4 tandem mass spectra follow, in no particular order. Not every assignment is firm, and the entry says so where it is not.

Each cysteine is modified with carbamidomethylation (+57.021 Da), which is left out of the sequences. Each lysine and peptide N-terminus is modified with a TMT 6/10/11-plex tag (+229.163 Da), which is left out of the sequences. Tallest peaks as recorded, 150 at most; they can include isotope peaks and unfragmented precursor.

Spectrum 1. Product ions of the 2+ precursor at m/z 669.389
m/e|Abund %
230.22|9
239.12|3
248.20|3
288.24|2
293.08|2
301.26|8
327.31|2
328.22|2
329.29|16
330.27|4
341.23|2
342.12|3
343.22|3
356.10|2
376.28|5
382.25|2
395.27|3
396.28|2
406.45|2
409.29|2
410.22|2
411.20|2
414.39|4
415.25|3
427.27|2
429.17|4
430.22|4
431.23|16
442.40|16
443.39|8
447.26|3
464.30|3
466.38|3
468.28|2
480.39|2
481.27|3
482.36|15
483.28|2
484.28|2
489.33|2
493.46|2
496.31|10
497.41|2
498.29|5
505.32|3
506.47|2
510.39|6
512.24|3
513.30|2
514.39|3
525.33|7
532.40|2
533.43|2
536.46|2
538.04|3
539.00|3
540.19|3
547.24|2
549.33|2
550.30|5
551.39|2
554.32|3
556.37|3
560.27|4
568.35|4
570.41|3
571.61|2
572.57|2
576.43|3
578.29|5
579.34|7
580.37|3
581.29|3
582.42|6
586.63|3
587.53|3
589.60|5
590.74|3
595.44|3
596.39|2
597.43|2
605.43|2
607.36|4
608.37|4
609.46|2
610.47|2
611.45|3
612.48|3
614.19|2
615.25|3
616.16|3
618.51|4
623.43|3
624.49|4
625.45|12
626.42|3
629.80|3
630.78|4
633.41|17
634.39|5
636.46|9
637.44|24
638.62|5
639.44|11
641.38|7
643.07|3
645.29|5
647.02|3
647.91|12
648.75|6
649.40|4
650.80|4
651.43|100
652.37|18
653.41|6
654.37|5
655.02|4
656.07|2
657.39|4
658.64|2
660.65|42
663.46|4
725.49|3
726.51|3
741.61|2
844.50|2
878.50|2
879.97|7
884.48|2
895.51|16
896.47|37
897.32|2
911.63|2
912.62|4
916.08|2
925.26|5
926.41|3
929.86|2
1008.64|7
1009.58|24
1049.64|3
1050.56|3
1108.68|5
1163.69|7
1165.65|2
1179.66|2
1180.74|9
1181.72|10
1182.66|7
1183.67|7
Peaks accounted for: 895.51: y7, 1008.64: y8 +L, 329.29: b1 +V, 442.40: b2 +L, 725.49: b5 +PVS, 911.63: b6 +W, 301.26: a1, 414.39: a2
Sequence: VLPVSWHNR at M+1 (confidence 30%)

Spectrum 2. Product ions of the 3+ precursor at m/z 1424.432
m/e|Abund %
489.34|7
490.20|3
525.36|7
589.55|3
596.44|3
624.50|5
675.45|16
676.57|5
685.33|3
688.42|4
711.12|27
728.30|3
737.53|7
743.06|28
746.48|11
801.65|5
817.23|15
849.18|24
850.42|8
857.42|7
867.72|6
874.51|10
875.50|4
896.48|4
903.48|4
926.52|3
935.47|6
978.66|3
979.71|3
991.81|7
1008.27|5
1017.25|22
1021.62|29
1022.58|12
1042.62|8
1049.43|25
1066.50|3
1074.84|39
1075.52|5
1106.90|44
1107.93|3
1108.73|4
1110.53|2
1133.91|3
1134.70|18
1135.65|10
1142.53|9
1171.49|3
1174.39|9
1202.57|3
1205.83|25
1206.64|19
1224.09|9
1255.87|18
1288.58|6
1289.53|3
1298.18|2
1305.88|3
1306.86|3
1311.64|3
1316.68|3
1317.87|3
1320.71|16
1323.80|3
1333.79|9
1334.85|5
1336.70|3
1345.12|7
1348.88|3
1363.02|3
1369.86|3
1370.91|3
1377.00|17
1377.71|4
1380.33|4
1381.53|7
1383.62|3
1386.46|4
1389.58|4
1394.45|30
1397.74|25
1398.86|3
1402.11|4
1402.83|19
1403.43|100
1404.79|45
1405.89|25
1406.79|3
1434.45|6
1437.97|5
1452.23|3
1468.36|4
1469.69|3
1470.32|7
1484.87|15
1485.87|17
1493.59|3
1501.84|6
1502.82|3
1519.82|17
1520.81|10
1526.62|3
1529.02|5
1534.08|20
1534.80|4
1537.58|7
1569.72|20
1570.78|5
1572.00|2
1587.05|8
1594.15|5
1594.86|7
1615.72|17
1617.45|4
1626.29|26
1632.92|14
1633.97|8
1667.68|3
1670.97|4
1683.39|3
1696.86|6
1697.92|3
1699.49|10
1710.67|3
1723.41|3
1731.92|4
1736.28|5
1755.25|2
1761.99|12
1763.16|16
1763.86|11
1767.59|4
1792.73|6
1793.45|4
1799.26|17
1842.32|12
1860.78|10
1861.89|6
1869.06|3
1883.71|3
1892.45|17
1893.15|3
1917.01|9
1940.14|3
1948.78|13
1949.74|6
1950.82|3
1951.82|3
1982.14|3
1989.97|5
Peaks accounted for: 489.34: y2 +LK, 675.45: y4 +GE, 746.48: y5 +A, 874.51: y6 +Q, 1021.62: y7 +F, 1134.70: y8 +L, 1205.83: y9 +A, 1333.79: y10 +Q, 1404.79: y11 +A, 1519.82: y12 +D, 1632.92: y13 +L, 817.23: y13²⁺, 1761.99: y14 +E, 1394.45: y24²⁺, 1587.05: y27²⁺ +NRD, 1799.26: y31²⁺, 1501.84: y12-H2O, 490.20: y2 M+1, 676.57: y4 M+1, 875.50: y6 M+1, 1022.58: y7 M+1, 1135.65: y8 M+1, 1206.64: y9 M+1, 1334.85: y10 M+1, 1405.89: y11 M+1, 1520.81: y12 M+1, 1633.97: y13 M+1
Sequence: MLVVLLQANRDPDTAIDDAQVELDAQALFQAGELK at M+2 (confidence 70%) / MLVVLLQAN[+0.9840]RDPDTAIDDAQVELDAQALFQAGELK at M+1 (confidence 15%) / MLVVLLQANRDPDTAIDDAQ[+0.9840]VELDAQALFQAGELK at M+1 (confidence 10%)

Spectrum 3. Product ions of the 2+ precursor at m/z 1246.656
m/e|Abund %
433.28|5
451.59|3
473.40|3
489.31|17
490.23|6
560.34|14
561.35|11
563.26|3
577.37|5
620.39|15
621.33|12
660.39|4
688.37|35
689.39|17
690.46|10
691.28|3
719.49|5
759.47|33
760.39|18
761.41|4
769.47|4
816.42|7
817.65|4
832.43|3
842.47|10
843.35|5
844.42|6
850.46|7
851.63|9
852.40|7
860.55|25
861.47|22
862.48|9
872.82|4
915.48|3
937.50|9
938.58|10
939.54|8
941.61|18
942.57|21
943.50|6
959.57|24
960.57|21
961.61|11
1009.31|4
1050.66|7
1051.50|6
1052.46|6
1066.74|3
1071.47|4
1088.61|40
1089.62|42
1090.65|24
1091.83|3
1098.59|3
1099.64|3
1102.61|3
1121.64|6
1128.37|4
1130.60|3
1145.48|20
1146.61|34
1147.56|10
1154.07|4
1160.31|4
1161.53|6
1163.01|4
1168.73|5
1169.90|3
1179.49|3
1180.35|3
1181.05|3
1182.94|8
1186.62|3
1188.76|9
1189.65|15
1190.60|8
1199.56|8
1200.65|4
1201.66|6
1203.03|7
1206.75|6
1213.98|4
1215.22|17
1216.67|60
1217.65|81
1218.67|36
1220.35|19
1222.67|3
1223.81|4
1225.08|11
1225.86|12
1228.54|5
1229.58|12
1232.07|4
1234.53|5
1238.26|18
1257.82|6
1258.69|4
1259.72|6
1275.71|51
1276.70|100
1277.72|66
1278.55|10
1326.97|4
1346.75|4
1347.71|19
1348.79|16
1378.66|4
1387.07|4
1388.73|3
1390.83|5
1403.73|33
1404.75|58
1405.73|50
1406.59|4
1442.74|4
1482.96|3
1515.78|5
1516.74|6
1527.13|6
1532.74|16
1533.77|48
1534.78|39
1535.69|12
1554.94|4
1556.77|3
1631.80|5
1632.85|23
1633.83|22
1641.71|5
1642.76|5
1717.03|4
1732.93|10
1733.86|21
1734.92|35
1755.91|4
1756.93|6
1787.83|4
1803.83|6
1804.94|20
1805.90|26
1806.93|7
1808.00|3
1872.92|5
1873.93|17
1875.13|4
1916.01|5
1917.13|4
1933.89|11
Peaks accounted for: 620.39: y5, 719.49: y6 +V, 850.46: y7 +M, 937.50: y8 +S, 1050.66: y9 +L, 1276.70: y11 +PQ[+0.9840], 1347.71: y12 +A, 1404.75: y13 +G, 1533.77: y14 +E, 1632.85: y15 +V, 1733.86: y16 +T, 1804.94: y17 +A, 489.31: b2 +MQ, 560.34: b3 +A, 688.37: b4 +Q, 759.47: b5 +A, 860.55: b6 +T, 959.57: b7 +V, 1088.61: b8 +E, 1145.48: b9 +G, 1216.67: b10 +A, 1442.74: b12 +PQ[+0.9840], 1872.92: b16, 433.28: y3-NH3, 1259.72: y11-NH3, 1515.78: y14-H2O, 1516.74: y14-NH3, 1916.01: y18-NH3, 842.47: b6-H2O, 941.61: b7-H2O, 942.57: b7-NH3, 1071.47: b8-NH3, 1199.56: b10-NH3, 1755.91: b15-H2O, 1756.93: b15-NH3, 660.39: a4, 490.23: b2 M+1, 689.39: b4 M+1, 760.39: b5 M+1, 843.35: b6-H2O M+1, 943.50: b7-NH3 M+1, 1200.65: b10-NH3 M+1, 1277.72: y11 M+1, 1348.79: y12 M+1, 1405.73: y13 M+1, 1534.78: y14 M+1, 1633.83: y15 M+1, 1805.90: y17 M+1, 1917.13: y18-NH3 M+1
Sequence: MQAQATVEGAPQ[+0.9840]LSMVGLFQR (confidence 65%) / MQAQATVEGAPQLSMVGLFQR at M+1 (confidence 20%)

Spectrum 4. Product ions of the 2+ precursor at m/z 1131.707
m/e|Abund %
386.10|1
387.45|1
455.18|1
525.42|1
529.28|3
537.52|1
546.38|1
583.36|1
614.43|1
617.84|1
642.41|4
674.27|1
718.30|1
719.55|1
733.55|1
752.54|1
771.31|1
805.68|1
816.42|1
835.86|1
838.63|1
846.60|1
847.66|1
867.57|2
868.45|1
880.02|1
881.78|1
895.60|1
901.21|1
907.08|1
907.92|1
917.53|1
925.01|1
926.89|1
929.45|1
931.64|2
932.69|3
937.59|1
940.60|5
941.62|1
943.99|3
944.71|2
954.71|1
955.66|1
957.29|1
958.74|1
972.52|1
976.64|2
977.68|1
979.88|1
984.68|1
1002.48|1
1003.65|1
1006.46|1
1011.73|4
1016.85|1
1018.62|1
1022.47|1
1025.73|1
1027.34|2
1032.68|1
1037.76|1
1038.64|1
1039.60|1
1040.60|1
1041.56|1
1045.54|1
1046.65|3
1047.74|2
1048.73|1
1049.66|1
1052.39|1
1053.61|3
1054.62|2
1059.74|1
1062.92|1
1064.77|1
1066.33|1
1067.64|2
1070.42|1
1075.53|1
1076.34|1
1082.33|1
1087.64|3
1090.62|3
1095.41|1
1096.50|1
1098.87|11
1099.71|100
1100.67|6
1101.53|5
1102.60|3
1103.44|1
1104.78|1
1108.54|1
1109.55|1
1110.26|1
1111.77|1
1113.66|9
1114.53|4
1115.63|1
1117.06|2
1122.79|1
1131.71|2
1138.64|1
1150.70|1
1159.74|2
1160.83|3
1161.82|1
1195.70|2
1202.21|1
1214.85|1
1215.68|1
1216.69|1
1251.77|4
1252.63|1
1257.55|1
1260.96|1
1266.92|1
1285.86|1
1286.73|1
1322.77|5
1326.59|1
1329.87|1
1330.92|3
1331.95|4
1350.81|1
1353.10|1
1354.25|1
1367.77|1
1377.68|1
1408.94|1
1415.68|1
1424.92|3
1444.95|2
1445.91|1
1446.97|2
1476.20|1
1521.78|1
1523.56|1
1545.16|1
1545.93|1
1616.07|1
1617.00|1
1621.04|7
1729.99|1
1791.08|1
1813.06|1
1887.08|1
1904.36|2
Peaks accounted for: 940.60: y7, 1011.73: y8 +A, 1424.92: y13, 1621.04: y15 +PV, 529.28: b3 +ELG, 642.41: b4 +L, 1251.77: b11, 1322.77: b12 +A, 941.62: y7 M+1, 1252.63: b11 M+1
Sequence: ELGLPVGTAAIAPIIAAVK (confidence 55%)

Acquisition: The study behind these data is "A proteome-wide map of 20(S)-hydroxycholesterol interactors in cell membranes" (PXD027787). The sample material stems from Mus musculus. A biotinylated, photoreactive chemoproteomics probe mimicking the osteogenic oxysterol 20(S)-hydroxycholesterol was used to map its protein interactors in membranes of living mouse fibroblasts. Probe pulldowns with competition by 20(S)-hydroxycholesterol and related sterols were quantified by TMT multiplexing or label-free analysis. Recorded for this sample: strain: NIH3T3; material: cell lysate; extract: biotinylated 20(S)-hydroxycholesterol probe pulldown; method: TMT6plex labelling, real-time search. Peptides were produced with trypsin as the protease. Acquired with CID fragmentation. The fragment scans are low resolution (about ±0.5 m/z).